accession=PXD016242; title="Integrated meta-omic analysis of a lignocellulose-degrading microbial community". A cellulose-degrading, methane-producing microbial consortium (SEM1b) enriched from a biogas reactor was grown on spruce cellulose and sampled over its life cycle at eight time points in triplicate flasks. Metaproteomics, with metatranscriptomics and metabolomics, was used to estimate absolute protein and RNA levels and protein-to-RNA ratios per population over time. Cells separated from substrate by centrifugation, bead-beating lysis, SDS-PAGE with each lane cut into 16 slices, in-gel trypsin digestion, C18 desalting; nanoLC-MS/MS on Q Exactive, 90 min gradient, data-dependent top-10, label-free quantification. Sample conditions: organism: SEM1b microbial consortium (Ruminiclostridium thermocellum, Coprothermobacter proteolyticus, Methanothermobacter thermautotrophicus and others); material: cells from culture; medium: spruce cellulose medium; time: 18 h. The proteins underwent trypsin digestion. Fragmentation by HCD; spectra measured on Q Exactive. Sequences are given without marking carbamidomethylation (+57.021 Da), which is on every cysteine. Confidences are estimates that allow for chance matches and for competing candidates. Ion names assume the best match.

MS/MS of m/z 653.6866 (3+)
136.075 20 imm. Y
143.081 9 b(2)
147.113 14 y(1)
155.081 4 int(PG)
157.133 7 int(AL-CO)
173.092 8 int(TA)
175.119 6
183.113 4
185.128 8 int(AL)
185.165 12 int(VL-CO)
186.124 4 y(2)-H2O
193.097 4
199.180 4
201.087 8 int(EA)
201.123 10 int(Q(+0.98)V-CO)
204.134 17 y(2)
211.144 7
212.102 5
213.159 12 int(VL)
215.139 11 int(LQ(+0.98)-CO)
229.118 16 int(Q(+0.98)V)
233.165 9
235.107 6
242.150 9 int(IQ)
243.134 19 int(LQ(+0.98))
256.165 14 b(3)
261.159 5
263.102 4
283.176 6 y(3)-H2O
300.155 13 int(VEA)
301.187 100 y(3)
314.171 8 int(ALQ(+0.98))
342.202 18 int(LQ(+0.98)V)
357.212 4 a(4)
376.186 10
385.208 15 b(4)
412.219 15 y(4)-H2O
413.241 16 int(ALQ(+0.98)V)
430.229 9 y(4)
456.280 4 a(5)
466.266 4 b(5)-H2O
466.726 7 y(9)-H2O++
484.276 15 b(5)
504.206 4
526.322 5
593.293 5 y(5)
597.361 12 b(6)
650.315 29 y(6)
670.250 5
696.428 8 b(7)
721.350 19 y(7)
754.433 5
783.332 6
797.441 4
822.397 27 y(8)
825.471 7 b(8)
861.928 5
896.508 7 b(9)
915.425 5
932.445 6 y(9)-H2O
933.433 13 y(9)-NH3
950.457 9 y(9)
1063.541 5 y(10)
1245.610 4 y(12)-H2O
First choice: AALQ(+0.98)VLVEAIQTAGYEPGK, almost certain, 99%
Formula: C88H143N21O29 | Calculated monoisotopic mass: 1958.0361 Da | Mass error: +1.0 ppm | Matched intensity: 85% | Backbone bonds with an ion: 17 of 18 | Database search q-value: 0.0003 | Protein: Enolase (eno, B5Y9E0) | Protein positions: 221-239 | Taxon: Coprothermobacter proteolyticus | Measured neutral mass: 1958.038 Da